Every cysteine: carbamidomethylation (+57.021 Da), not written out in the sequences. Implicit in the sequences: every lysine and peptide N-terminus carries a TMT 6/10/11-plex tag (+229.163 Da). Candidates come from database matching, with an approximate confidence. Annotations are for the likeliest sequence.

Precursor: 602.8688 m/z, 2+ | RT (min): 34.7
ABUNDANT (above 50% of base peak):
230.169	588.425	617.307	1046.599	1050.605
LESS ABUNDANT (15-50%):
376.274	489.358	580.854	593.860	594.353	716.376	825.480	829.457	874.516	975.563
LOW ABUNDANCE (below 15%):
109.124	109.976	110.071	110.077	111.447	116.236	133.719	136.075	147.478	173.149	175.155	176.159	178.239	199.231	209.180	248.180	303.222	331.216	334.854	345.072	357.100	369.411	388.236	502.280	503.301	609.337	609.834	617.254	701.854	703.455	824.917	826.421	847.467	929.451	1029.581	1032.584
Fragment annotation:
b4 617.307
whole tag 230.169
y3 588.425
y1 376.274
precursor-H2O++ 593.860
b5 716.376
b6 829.457
y6 874.516
y2 489.358
precursor-NH3++ 594.353
b1 331.216
y4 703.455
b3 502.280
b2 388.236
a1 303.222
Best candidate: TGNDVLK - 99%
Elemental formula: C47[13C]8H95N11[15N]2O16
Calculated monoisotopic mass: 1203.7229 Da
Precursor mass error: +0.1 ppm
Bond coverage: 6 of 6
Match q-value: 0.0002
Protein match: FMN hydroxy acid dehydrogenase domain-containing protein (HAO2, A0ABI8A0E3)
Protein positions: 284-290
Neutral mass: 1203.723 Da
Order not fixed by the main ion series: none

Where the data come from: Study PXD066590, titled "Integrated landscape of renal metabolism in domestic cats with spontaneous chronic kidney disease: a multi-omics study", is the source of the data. Origin (species): Felis catus. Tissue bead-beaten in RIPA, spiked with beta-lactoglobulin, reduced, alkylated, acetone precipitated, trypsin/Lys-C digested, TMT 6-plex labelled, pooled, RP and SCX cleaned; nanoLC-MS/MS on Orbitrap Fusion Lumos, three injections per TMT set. Sample details: material: kidney cortex. Proteins were digested with trypsin. The instrument in this experiment was Orbitrap Fusion Lumos.